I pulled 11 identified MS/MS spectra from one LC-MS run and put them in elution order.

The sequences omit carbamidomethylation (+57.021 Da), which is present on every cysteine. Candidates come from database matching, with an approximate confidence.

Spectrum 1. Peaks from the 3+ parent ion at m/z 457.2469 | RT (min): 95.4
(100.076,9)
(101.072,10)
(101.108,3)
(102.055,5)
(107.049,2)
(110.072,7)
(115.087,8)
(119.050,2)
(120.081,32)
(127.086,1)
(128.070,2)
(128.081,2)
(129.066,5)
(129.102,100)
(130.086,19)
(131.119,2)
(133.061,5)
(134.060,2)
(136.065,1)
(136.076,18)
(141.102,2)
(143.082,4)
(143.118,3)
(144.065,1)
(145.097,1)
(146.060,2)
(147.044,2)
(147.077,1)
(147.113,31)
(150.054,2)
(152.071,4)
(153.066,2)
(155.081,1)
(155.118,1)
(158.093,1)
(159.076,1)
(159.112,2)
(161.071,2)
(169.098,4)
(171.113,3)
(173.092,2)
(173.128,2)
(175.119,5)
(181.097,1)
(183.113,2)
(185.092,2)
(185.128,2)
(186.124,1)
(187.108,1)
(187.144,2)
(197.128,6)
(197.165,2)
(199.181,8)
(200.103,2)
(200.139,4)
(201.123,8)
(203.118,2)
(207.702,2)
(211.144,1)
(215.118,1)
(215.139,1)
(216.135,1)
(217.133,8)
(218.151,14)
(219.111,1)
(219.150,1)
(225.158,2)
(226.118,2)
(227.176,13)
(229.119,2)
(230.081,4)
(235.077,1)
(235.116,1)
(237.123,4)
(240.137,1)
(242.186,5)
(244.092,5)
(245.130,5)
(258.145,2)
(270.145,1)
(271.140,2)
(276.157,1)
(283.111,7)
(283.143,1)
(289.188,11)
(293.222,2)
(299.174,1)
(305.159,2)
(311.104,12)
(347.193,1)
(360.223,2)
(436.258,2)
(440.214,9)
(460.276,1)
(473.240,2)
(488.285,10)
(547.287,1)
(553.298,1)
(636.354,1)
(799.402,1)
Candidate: (+26.02)-LGENLDTLGAAAAK
Chance of being right: 85%
Matched intensity: 45%
Cleavages seen: 9 of 13
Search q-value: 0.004
Fragment annotation:
ion	m/z
y1	147.113
y2	218.151
y3	289.188
y3^2+	145.097
y4	360.223
y5^2+	216.135
y6	488.285
b2	197.128
b4	440.214
b5	553.298
y1-H2O	129.102
y1-NH3	130.086
y2-H2O	200.139
y2-NH3	201.123
internal GAA	200.103
internal GAAA	271.140
imm. K	101.108
imm. E	102.055

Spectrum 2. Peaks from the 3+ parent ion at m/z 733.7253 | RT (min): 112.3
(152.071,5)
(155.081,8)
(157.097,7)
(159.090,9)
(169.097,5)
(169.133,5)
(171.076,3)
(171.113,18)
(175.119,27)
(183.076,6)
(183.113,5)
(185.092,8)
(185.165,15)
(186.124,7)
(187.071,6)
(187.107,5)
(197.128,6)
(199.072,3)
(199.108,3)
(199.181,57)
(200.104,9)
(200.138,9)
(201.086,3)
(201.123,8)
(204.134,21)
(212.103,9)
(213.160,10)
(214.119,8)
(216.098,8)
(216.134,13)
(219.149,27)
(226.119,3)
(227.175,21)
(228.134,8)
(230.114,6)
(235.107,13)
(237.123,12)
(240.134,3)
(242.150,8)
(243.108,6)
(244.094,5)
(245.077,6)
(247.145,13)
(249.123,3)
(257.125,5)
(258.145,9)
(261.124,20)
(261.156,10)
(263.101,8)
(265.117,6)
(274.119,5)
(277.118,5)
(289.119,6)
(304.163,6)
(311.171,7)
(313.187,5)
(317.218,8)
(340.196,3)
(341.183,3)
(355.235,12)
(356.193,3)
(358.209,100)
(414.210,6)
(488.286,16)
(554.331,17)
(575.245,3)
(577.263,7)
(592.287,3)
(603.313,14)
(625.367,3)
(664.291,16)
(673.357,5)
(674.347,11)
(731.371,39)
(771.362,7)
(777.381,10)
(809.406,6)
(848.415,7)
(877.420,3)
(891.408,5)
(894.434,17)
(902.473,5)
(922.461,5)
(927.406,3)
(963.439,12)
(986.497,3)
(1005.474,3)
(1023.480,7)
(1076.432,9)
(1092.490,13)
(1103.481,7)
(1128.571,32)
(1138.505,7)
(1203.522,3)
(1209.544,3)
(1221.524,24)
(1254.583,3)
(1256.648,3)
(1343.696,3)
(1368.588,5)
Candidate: LIQAGVSWSKPEYNAPVPGGK picked at isotope +1
Chance of being right: 99%
Matched intensity: 35%
Cleavages seen: 10 of 20
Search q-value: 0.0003
Fragment annotation:
ion	m/z
y2	204.134
y3	261.156
y4	358.209
y6	554.331
y7	625.367
y7^2+	313.187
y9	902.473
y11	1128.571
y13	1343.696
y19^2+	986.497
b2	227.175
b3	355.235
y2-H2O	186.124
y2-NH3	187.107
y4-H2O	340.196
y4-NH3	341.183
a2	199.181
internal PGG	212.103
internal AGV	228.134
internal QAG	257.125
internal VPGG	311.171
internal QAGV	356.193
internal PEYNA	575.245
imm. W	159.090

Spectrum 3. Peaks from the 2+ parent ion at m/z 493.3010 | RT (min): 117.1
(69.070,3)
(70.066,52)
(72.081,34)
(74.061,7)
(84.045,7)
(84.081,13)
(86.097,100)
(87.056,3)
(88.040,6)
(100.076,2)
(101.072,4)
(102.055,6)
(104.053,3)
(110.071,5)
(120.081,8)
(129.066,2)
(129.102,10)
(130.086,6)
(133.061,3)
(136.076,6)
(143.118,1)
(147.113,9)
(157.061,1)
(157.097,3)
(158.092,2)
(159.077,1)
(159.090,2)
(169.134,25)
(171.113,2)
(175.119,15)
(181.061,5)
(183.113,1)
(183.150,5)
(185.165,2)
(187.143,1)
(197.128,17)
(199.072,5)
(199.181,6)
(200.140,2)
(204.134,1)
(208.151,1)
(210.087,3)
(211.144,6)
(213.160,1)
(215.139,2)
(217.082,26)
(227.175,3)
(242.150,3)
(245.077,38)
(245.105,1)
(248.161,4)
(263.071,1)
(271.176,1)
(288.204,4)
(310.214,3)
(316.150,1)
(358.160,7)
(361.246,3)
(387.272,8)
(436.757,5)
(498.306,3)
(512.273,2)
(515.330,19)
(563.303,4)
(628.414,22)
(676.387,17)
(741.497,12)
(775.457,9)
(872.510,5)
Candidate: IPVLSDLTK
Chance of being right: 95%
Matched intensity: 58%
Cleavages seen: 7 of 8
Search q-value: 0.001
Fragment annotation:
ion	m/z
y1	147.113
y2	248.161
y3	361.246
y5	563.303
y6	676.387
y7	775.457
y8	872.510
y8^2+	436.757
b2	211.144
b3	310.214
y1-H2O	129.102
y1-NH3	130.086
a2	183.150
internal PV-CO	169.134
internal VL-CO	185.165
internal LT-CO	187.143
internal PV	197.128
internal VL	213.160
internal LT	215.139
internal LSD	316.150
internal PVLSD	512.273
imm. P	70.066
imm. V	72.081
imm. T	74.061
imm. K-NH3	84.081
imm. L/I	86.097
imm. D	88.040

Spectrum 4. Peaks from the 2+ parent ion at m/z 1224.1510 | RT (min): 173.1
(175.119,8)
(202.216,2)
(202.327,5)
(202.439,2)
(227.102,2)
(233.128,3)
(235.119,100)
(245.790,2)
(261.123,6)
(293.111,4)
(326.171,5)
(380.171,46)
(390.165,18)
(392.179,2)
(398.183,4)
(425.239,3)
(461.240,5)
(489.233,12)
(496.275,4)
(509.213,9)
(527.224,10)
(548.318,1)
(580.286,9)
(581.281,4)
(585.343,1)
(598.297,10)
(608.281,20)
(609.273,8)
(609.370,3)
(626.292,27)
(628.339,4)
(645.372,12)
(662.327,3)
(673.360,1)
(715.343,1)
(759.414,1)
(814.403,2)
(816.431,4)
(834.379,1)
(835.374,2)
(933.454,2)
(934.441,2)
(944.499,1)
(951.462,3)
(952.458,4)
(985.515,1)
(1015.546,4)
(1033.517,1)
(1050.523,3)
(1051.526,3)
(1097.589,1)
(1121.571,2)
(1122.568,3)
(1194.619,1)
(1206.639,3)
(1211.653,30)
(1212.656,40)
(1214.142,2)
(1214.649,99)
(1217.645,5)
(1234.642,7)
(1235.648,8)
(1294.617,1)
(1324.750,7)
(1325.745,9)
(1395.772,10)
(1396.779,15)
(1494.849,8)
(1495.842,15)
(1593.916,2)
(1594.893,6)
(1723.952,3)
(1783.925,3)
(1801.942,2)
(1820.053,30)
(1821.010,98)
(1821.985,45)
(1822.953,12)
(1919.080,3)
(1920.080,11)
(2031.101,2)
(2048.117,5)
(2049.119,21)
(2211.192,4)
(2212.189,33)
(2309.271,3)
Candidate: HPYEVPEVVALPVAQGNPPYLR picked at isotope +2
Chance of being right: 99%
Matched intensity: 72%
Cleavages seen: 16 of 21
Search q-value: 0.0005
Fragment annotation:
ion	m/z
y1	175.119
y4	548.318
y5	645.372
y6	759.414
y7	816.431
y8	944.499
y9	1015.546
y11	1211.653
y12	1324.750
y13	1395.772
y14	1494.849
y15	1593.916
y18	1919.080
y19	2048.117
y20	2211.192
b2	235.119
b3	398.183
b4	527.224
b5	626.292
b8	951.462
b9	1050.523
b10	1121.571
b11	1234.642
y5-NH3	628.339
y10-NH3	1097.589
y11-NH3	1194.619
y19-NH3	2031.101
b3-H2O	380.171
b4-H2O	509.213
b5-H2O	608.281
b7-H2O	834.379
b8-H2O	933.454
b17-NH3	1783.925
a5	598.297
precursor-H2O^2+	1214.142
precursor-NH3^2+	1214.649
internal PE	227.102
internal PY-CO	233.128
internal PY	261.123
internal YE	293.111
internal EVP	326.171
internal PYE	390.165
internal YEV	392.179
internal VPEV	425.239
internal PYEV	489.233
internal PEVVA	496.275
b8 isotope	952.458
b9 isotope	1051.526
b10 isotope	1122.568
y11 isotope	1212.656
b11 isotope	1235.648
y12 isotope	1325.745
y13 isotope	1396.779
y14 isotope	1495.842
y18 isotope	1920.080
y19 isotope	2049.119
y20 isotope	2212.189

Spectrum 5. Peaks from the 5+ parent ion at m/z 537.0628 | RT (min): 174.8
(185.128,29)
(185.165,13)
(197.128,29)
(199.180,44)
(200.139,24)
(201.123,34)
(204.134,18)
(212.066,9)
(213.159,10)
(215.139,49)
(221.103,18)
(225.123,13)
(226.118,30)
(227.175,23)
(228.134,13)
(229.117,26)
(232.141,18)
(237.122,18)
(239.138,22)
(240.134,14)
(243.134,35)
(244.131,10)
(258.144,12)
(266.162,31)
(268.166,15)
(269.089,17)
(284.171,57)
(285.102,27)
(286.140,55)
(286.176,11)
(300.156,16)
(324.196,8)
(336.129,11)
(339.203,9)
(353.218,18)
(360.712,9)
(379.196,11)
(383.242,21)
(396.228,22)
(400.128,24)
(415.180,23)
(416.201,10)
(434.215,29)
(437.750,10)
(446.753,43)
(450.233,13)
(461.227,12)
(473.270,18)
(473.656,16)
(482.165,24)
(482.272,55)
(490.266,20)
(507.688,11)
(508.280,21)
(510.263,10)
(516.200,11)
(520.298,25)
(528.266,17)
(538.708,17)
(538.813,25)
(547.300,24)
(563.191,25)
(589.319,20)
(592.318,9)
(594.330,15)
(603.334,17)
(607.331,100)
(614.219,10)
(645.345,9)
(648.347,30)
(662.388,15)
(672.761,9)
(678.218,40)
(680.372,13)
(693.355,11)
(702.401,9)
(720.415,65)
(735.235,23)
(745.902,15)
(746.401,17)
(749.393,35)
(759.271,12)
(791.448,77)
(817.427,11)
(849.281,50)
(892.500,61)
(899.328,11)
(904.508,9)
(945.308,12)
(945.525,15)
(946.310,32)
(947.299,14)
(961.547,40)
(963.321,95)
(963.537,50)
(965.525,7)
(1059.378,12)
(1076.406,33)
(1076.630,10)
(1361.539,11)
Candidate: M(+15.99)HDYDGNNLLDGLELATAISHVHK picked at isotope +2
Chance of being right: 90%
Next best: MH(+15.99)DYDGNNLLDGLELATAISHVHK picked at isotope +2 [10%]
Same sequence; the site is what is uncertain.
Matched intensity: 74%
Cleavages seen: 20 of 23
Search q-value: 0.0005
Fragment annotation, taking the likeliest candidate:
ion	m/z
y2	284.171
y3	383.242
y4	520.298
y5	607.331
y6	720.415
y6^2+	360.712
y7	791.448
y7^2+	396.228
y8	892.500
y8^2+	446.753
y9	963.537
y9^2+	482.272
y10	1076.630
y10^2+	538.813
y11^2+	603.334
y14^2+	745.902
b2	285.102
b3	400.128
b4	563.191
b5	678.218
b6	735.235
b7	849.281
b8	963.321
b8^2+	482.165
b9	1076.406
b9^2+	538.708
b12	1361.539
y2-H2O	266.162
y5-H2O	589.319
y6-H2O	702.401
y8-H2O^2+	437.750
y9-H2O	945.525
y9-H2O^2+	473.270
y11-H2O^2+	594.330
b2-CH4SO	221.103
b3-CH4SO	336.129
b5-CH4SO	614.219
b8-CH4SO	899.328
b8-H2O	945.308
b8-NH3^2+	473.656
b9-NH3	1059.378
b12-NH3^2+	672.761
internal LA	185.128
internal LL-CO	199.180
internal NL-CO	200.139
internal IS	201.123
internal LE-CO	215.139
internal LE-H2O	225.123
internal ATA-H2O	226.118
internal LL	227.175
internal NL	228.134
internal LD	229.117
internal LE	243.134
internal ATA	244.131
internal LAT-H2O	268.166
internal LDG	286.140
internal LAT	286.176
internal GLE	300.156
internal DGLE	415.180
internal SHVH	461.227
y14^2+ isotope	746.401
b8-H2O isotope	946.310

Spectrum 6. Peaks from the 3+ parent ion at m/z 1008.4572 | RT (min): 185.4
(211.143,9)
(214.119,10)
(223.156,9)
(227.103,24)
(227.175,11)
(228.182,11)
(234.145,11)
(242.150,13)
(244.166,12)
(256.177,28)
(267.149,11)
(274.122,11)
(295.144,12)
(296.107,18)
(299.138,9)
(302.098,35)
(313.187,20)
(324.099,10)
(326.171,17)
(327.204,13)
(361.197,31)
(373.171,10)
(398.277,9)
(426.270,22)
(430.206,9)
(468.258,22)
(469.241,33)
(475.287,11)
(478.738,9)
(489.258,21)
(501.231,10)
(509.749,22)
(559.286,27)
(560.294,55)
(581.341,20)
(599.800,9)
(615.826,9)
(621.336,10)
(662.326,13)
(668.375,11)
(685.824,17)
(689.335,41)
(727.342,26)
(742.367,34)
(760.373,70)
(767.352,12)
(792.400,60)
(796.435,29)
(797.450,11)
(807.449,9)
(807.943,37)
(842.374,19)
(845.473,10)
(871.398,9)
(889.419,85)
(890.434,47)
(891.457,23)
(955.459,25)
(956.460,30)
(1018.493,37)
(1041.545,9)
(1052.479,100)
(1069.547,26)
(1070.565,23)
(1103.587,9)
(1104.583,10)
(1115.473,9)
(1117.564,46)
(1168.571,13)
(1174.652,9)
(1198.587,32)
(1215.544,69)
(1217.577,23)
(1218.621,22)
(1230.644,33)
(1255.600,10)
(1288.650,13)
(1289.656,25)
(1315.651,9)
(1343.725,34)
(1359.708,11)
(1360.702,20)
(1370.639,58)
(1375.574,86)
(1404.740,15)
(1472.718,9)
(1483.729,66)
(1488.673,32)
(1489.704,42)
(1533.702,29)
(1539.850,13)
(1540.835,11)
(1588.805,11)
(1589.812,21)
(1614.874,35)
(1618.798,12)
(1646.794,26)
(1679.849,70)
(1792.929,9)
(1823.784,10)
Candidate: RVPDLSQCLEGDYLCYYEAEAQWR picked at isotope +2
Chance of being right: 99%
Matched intensity: 47%
Cleavages seen: 20 of 23
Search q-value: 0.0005
Fragment annotation:
ion	m/z
y2	361.197
y3	489.258
y4	560.294
y5	689.335
y6	760.373
y7	889.419
y8	1052.479
y9	1215.544
y10	1375.574
y11	1488.673
y14	1823.784
b2	256.177
b4	468.258
b5	581.341
b6	668.375
b7	796.435
b8	956.460
b8^2+	478.738
b9	1069.547
b10	1198.587
b10^2+	599.800
b11	1255.600
b12	1370.639
b12^2+	685.824
b13	1533.702
b13^2+	767.352
b14	1646.794
y6-H2O	742.367
y7-H2O	871.398
a2	228.182
a14	1618.798
internal CL	274.122
internal CY-CO	296.107
internal EGD	302.098
internal CY	324.099
internal PDL	326.171

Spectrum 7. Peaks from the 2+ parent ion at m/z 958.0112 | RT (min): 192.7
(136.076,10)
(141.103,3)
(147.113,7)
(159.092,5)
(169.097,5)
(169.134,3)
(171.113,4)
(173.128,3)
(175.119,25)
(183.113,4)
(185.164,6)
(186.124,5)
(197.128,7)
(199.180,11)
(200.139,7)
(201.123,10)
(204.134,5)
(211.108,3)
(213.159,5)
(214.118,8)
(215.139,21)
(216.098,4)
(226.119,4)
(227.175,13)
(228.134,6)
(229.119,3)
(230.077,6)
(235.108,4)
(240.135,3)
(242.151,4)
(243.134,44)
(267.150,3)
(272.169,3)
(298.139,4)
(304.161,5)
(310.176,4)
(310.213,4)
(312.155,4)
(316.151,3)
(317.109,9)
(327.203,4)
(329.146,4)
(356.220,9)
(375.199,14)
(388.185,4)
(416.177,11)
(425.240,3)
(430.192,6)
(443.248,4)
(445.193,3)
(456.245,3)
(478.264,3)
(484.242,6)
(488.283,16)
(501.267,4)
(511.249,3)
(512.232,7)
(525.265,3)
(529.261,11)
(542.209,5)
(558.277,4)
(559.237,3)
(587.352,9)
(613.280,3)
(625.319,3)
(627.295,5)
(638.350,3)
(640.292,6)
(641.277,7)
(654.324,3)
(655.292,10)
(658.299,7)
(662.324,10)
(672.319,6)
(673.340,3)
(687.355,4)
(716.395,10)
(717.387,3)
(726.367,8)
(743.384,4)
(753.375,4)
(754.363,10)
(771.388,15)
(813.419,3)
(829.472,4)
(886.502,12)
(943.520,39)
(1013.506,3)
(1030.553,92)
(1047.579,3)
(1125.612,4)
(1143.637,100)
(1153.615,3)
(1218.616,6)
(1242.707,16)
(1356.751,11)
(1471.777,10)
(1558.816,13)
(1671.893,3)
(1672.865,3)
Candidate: LELSDNVISGGLEVLAER picked at isotope +1
Chance of being right: 99%
Matched intensity: 70%
Cleavages seen: 16 of 17
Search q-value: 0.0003
Fragment annotation:
ion	m/z
y1	175.119
y2	304.161
y3	375.199
y4	488.283
y5	587.352
y6	716.395
y7	829.472
y8	886.502
y9	943.520
y10	1030.553
y11	1143.637
y12	1242.707
y13	1356.751
y14	1471.777
y15	1558.816
y16	1671.893
b2	243.134
b3	356.220
b4	443.248
b5	558.277
b6	672.319
b7	771.388
b4-H2O	425.240
b6-NH3	655.292
b7-H2O	753.375
b7-NH3	754.363
a2	215.139
internal GL	171.113
internal LS-CO	173.128
internal LS-H2O	183.113
internal VI-CO	185.164
internal NV-CO	186.124
internal LS	201.123
internal EV-H2O	211.108
internal VI	213.159
internal NV	214.118
internal GGL	228.134
internal EV	229.119
internal DN	230.077
internal LSD-H2O	298.139
internal LSD	316.151
internal SDN	317.109
internal NVI	327.203
internal DNV	329.146
internal SDNV	416.177
internal LSDN	430.192
internal ELSD	445.193

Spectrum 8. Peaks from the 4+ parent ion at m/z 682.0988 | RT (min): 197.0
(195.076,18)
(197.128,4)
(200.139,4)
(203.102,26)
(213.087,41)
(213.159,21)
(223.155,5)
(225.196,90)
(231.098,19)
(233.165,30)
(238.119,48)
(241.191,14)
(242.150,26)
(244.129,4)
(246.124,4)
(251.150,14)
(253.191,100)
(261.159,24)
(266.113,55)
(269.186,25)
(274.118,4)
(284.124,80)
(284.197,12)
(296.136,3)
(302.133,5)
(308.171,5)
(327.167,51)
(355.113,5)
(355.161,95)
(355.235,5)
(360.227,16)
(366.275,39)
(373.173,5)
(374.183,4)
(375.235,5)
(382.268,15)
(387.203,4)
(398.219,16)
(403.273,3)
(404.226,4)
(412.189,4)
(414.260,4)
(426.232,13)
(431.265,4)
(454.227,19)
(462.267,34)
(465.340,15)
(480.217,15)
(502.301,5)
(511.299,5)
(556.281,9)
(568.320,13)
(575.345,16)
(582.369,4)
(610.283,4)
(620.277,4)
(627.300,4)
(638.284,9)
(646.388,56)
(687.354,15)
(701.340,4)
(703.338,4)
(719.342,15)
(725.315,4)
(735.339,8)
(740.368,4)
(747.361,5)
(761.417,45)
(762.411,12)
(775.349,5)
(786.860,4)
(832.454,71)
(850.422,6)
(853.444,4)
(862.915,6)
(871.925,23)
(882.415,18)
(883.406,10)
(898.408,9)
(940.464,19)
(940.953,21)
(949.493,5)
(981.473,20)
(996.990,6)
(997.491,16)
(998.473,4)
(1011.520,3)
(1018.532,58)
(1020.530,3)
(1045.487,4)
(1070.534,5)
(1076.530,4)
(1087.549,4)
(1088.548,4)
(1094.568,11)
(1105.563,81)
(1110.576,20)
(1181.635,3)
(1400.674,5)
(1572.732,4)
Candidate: ETAAVIFLHGLGDTGHSWADALSSIR picked at isotope +1
Chance of being right: 99%
Matched intensity: 54%
Cleavages seen: 17 of 25
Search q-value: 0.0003
Fragment annotation:
ion	m/z
y3	375.235
y4	462.267
y5	575.345
y6	646.388
y7	761.417
y8	832.454
y9	1018.532
y10	1105.563
y13	1400.674
y15	1572.732
y15^2+	786.860
y17^2+	871.925
y18^2+	940.464
y18^3+	627.300
y19^2+	996.990
y20^2+	1070.534
b2	231.098
b3	302.133
b4	373.173
y10-H2O	1087.549
y10-NH3	1088.548
y17-H2O^2+	862.915
b2-H2O	213.087
b3-H2O	284.124
b4-H2O	355.161
b5-H2O	454.227
a2	203.102
internal VI	213.159
internal LH-CO	223.155
internal IF-CO	233.165
internal AAV	242.150
internal TAA	244.129
internal SW-CO	246.124
internal LH	251.150
internal IF	261.159
internal SW	274.118
internal AVI	284.197
internal TGH	296.136
internal LHG	308.171
internal AAVI	355.235
internal VIF	360.227
internal FLH	398.219
internal AVIF	431.265
internal IFLH	511.299
y19^2+ isotope	997.491

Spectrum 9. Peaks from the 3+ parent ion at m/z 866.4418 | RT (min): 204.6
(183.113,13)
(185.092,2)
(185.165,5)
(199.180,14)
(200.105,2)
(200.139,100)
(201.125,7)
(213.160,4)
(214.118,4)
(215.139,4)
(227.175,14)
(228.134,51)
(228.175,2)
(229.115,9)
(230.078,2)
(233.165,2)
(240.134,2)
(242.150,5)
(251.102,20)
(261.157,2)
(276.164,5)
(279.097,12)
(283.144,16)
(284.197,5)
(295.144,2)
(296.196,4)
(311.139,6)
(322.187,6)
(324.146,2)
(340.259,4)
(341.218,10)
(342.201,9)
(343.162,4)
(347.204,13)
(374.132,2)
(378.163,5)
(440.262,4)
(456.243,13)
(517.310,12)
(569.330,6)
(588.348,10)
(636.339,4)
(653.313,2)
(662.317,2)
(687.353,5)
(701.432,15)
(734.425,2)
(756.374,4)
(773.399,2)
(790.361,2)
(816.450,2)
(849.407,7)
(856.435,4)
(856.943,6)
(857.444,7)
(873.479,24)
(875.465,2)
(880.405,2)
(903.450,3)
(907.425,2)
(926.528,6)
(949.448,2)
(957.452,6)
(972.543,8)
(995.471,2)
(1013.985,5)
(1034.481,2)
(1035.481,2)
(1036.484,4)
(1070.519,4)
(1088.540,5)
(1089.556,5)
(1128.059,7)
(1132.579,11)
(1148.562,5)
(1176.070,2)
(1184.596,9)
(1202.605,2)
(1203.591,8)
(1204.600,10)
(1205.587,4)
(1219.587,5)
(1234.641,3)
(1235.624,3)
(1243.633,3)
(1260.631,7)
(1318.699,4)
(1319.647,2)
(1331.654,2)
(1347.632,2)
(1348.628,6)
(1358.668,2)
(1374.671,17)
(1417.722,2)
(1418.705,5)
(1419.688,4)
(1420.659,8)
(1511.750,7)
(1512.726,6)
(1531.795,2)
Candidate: NIIDLLTDWHNQCVGDLAGIATR picked at isotope +2
Chance of being right: 99%
Matched intensity: 59%
Cleavages seen: 18 of 22
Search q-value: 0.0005
Fragment annotation:
ion	m/z
y2	276.164
y3	347.204
y5	517.310
y6	588.348
y7	701.432
y8	816.450
y9	873.479
y10	972.543
y11	1132.579
y12	1260.631
y13	1374.671
y14	1511.750
y14^2+	756.374
y15^2+	849.407
y17^2+	957.452
y18^2+	1013.985
y19^2+	1070.519
y20^2+	1128.059
y21^2+	1184.596
b2	228.134
b3	341.218
b4	456.243
b5	569.330
y12-NH3	1243.633
y21-NH3^2+	1176.070
b10-NH3	1204.600
b17-H2O^2+	995.471
b22-NH3^2+	1202.605
a2	200.139
internal II-CO	199.180
internal LT	215.139
internal II	227.175
internal LAG	242.150
internal WH	324.146
internal IID	342.201

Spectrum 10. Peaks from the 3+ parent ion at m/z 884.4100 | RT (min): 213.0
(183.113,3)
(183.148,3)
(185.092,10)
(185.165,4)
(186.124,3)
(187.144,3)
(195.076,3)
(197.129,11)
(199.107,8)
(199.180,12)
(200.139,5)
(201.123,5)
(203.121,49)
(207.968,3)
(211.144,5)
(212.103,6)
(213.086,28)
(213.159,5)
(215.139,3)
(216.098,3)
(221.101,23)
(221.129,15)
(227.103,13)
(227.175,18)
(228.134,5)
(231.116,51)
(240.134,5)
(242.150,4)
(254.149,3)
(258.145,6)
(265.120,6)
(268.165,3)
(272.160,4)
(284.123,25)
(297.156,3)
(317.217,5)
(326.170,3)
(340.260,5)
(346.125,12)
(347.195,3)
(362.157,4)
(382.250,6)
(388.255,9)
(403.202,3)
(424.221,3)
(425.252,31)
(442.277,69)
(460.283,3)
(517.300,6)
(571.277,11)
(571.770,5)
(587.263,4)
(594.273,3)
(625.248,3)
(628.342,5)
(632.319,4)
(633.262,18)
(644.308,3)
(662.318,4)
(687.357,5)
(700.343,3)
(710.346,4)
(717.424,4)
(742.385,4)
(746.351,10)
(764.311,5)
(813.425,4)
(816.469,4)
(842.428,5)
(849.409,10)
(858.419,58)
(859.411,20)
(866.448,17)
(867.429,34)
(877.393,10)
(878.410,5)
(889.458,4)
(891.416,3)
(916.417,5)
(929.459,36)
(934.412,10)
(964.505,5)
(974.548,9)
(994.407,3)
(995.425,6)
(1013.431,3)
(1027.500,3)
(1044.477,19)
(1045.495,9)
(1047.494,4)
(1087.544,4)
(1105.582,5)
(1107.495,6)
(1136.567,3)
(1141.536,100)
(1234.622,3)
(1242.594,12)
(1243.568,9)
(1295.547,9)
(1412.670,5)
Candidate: MVMPSWFDLMGLTPDAPEDEAGIK picked at isotope +1
Chance of being right: 99%
Matched intensity: 44%
Cleavages seen: 15 of 23
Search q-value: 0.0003
Fragment annotation:
ion	m/z
y3	317.217
y4	388.255
y5	517.300
y6	632.319
y8	858.419
y9	929.459
y10	1044.477
y11	1141.536
y11^2+	571.277
y12	1242.594
y14	1412.670
b2	231.116
b3	362.157
b8	994.407
b9	1107.495
b11	1295.547
a2	203.121
precursor-NH3^3+	878.410
internal AGI	242.150
internal GLT-H2O	254.149
internal GLT	272.160
internal PDA	284.123
internal MGLT	403.202
internal PDAPED	625.248
internal PSWFD	633.262
internal PSWFDL	746.351

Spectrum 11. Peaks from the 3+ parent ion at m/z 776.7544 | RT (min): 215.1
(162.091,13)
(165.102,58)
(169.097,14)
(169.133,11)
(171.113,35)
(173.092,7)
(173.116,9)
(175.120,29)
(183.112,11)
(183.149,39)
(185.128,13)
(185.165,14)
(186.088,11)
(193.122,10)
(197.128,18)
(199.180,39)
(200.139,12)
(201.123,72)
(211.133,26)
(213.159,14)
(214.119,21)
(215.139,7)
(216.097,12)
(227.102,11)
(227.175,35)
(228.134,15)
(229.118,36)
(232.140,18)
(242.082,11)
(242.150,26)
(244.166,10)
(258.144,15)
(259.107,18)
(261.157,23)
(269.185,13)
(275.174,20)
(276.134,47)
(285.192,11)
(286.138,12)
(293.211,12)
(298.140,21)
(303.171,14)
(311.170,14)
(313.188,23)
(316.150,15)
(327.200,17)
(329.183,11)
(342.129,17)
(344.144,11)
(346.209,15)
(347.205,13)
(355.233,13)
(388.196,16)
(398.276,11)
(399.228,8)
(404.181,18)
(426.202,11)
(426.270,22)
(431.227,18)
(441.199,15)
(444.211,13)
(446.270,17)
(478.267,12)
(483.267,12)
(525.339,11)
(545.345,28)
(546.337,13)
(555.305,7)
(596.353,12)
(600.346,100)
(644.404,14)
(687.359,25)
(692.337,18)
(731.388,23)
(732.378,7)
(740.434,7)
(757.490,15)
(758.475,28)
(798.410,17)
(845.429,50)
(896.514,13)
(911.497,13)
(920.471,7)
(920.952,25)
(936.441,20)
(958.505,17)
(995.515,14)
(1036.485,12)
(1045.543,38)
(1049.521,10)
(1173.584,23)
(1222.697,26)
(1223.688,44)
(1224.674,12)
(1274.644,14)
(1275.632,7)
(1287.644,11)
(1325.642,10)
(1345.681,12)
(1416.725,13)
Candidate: DLSAGIGLLAAATQSLNMPASLGR picked at isotope +1
Chance of being right: 99%
Matched intensity: 33%
Cleavages seen: 14 of 23
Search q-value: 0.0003
Fragment annotation:
ion	m/z
y1	175.120
y2	232.140
y3^2+	173.116
y6	600.346
y7	731.388
y8	845.429
y9	958.505
y10	1045.543
y12	1274.644
y13	1345.681
y14	1416.725
b2	229.118
b3	316.150
b5	444.211
b3-H2O	298.140
b5-H2O	426.202
a2	201.123
internal AAA	214.119
internal SAG	216.097
internal GIG	228.134
internal AGI	242.150
internal SLG	258.144
internal QSL-H2O	311.170
internal LAAA	327.200
internal QSL	329.183
internal GLLA	355.233

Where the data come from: Organism(s): Taeniopygia guttata. Sample details: run type: fraction series; extract: RIPA buffer protein extract, SDS-PAGE in-gel tryptic digest. Protease used: trypsin. The mass spectrometer used was Q Exactive, with HCD as the fragmentation method.